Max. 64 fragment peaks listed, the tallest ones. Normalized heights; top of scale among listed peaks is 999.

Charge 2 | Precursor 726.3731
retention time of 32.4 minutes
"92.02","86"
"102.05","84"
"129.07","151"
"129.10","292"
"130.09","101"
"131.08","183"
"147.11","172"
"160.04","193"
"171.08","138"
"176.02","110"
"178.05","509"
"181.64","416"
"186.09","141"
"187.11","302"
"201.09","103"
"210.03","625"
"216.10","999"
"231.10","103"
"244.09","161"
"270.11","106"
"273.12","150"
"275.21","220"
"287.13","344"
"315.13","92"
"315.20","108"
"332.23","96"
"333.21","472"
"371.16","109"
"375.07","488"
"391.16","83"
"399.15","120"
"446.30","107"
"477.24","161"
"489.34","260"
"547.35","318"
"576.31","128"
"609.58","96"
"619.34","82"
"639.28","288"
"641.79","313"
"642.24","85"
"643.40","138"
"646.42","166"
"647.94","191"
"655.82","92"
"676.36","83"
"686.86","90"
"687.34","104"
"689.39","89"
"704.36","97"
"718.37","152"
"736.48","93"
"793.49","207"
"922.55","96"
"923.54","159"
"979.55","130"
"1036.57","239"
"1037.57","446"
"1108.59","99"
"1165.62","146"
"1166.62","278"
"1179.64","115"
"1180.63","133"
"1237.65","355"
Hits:
  TNAENEFVTIK(+58.01)K	favoured
Fragment assignments: 147.11 -> y1 | 333.21 -> y2 | 446.30 -> y3 | 547.35 -> y4 | 646.42 -> y5 | 793.49 -> y6 | 1036.57 -> y8 | 1165.62 -> y9 | 216.10 -> b2 | 287.13 -> b3 | 129.10 -> y1-H2O | 130.09 -> y1-NH3 | 315.20 -> y2-H2O | 270.11 -> b3-NH3 | 399.15 -> b4-NH3 | 642.24 -> b6-NH3 | 315.13 -> int(NAE) | 391.16 -> int(NEF) | 102.05 -> immonium E

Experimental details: The material is from Mus musculus. The sample: material: keratinocytes; genotype: Cre-inducible TurboID-MAP3K1 transgenic. Proteins were cut into peptides with trypsin. Spectra were recorded on Orbitrap Eclipse using HCD fragmentation.